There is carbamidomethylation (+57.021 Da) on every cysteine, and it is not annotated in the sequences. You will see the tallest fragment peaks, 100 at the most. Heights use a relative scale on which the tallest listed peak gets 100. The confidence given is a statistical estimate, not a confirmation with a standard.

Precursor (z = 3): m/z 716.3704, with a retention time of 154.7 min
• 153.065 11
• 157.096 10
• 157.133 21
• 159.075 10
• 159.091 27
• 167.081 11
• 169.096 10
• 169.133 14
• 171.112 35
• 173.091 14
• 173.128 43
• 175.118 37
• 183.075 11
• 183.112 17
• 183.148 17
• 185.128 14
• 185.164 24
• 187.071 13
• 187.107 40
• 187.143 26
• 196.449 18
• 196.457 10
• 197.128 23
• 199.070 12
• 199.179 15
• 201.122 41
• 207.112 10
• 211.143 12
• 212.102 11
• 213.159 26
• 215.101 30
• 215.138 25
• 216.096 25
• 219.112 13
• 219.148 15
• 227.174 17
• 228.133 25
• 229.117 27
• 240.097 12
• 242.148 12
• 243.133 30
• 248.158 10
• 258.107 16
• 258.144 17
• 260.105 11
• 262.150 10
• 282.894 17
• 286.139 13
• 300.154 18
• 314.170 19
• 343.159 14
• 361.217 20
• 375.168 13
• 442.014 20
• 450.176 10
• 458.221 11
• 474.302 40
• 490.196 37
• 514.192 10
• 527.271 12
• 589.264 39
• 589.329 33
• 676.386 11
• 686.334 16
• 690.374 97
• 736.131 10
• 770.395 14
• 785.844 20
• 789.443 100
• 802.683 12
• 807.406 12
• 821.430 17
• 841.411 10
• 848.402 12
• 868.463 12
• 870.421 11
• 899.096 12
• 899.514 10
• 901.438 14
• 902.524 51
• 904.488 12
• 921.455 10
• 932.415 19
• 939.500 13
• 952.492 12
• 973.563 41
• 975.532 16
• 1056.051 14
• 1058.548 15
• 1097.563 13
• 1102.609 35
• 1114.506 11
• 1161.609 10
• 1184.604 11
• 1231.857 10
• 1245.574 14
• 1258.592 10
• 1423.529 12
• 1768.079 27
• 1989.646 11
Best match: DVQM(+15.99)VQSQIEAIVTDLVSR [very strong, 99%]
Mods: oxidation on M4
Chemical formula: C90H155N25O33S
Calculated monoisotopic mass: 2146.0940 Da
Error: -2.1 ppm
Matched intensity: 36%
Protein: Vigilin (HDLBP, A0A671VJ82)
Taxon: Sparus aurata
Precursor neutral mass: 2146.089 Da
Annotation: {"y1+": 175.12, "a2+": 187.11, "b2+": 215.10, "y2+": 262.15, "int. IEA": 314.17, "b3+": 343.16, "y3+": 361.22, "int. VQM(+15.99)": 375.17, "int. SQIE": 458.22, "y4+": 474.30, "b4+": 490.20, "b5+": 589.26, "y5+": 589.33, "y6+": 690.37, "y7+": 789.44, "y8+": 902.52, "b8+": 932.42, "y9+": 973.56, "y10+": 1102.61, "b11+": 1245.57}

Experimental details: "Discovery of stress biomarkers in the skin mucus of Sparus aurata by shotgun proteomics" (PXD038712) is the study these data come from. The sample was taken from Sparus aurata. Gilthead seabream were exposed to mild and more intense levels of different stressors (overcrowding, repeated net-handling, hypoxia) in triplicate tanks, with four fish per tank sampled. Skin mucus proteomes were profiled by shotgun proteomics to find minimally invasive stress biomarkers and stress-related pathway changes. Experimental condition: material: skin mucus; treatment: hypoxia. Protease for the digest: trypsin. Instrument: Q Exactive.